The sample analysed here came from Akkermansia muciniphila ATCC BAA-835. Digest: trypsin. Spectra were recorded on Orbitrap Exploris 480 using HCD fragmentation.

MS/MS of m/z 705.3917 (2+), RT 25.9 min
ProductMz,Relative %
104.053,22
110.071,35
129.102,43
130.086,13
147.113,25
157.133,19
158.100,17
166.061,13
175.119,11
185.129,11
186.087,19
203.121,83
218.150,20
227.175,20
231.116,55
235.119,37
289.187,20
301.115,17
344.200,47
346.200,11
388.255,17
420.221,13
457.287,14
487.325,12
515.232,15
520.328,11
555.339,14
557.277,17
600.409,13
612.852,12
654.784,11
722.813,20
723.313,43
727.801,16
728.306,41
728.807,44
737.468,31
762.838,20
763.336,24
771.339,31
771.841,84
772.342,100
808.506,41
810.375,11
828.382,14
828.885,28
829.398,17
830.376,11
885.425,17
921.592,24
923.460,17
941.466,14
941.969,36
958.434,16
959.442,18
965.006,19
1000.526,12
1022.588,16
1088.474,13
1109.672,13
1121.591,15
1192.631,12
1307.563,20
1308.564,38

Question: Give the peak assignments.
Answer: 110.071: Imm-H | 129.102: y1-H2O | 130.086: y1-NH3 | 147.113: y1 | 186.087: b2 | 218.150: y2 | 289.187: y3 | 301.115: b3 | 388.255: y4 | 487.325: y5 | 555.339: y11(2+) | 600.409: y6 | 612.852: y12(2+) | 737.468: y7 | 808.506: y8 | 810.375: b8 | 921.592: y9 | 923.460: b9 | 1109.672: y11 | 1121.591: b11 | 1192.631: b12

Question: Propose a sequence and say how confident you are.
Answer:
1. ANDSTLAHLVVAAK: very high

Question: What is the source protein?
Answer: YicC family protein (Amuc_1488, B2UL37), residues 264 to 277.

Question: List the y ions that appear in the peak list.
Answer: y1, y2, y3, y4, y5, y6, y7, y8, y9, y11 and y12.